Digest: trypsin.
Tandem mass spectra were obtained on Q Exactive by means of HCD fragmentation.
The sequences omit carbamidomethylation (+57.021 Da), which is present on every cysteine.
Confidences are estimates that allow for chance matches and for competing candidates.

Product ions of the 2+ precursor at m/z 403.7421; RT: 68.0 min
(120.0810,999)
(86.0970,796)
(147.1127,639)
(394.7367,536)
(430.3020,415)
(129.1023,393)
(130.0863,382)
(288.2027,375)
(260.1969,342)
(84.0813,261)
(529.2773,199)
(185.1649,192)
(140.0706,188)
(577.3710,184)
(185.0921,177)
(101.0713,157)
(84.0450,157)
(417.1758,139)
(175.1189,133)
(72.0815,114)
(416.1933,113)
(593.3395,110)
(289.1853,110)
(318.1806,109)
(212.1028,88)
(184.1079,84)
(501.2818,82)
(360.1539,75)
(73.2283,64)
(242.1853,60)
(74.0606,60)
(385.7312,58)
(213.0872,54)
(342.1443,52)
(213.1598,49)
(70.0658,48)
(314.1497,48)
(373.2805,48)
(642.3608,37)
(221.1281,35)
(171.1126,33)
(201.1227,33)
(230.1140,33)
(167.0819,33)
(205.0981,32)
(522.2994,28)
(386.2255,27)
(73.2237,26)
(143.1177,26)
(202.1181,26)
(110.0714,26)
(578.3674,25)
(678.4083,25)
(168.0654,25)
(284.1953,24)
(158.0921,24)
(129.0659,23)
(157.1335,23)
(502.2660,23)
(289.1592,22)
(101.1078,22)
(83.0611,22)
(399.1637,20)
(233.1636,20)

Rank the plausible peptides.
QTFGLLK
Assignment confidence: 99%

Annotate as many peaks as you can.
147.1127 = y1 +K, 260.1969 = y2 +L, 373.2805 = y3 +L, 430.3020 = y4 +G, 577.3710 = y5 +F, 289.1853 = y5++, 230.1140 = b2 +QT, 129.1023 = y1-H2O, 130.0863 = y1-NH3, 242.1853 = y2-H2O, 212.1028 = b2-H2O, 213.0872 = b2-NH3, 360.1539 = b3-NH3, 416.1933 = b4-H2O, 417.1758 = b4-NH3, 529.2773 = b5-H2O, 642.3608 = b6-H2O, 101.0713 = a1, 202.1181 = a2, 394.7367 = precursor-H2O++, 143.1177 = internal-GL-CO, 171.1126 = internal-GL, 205.0981 = internal-FG, 284.1953 = internal-GLL, 318.1806 = internal-FGL, 74.0606 = immonium T, 84.0450 = immonium Q-NH3, 84.0813 = immonium K-NH3, 86.0970 = immonium L/I, 101.1078 = immonium K, 120.0810 = immonium F

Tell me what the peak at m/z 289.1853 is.
m/z 289.1853 = y5++; the last 5 residues (FGLLK), charge 2+.

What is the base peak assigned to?
m/z 120.0810 represents immonium F, namely the immonium ion of phenylalanine.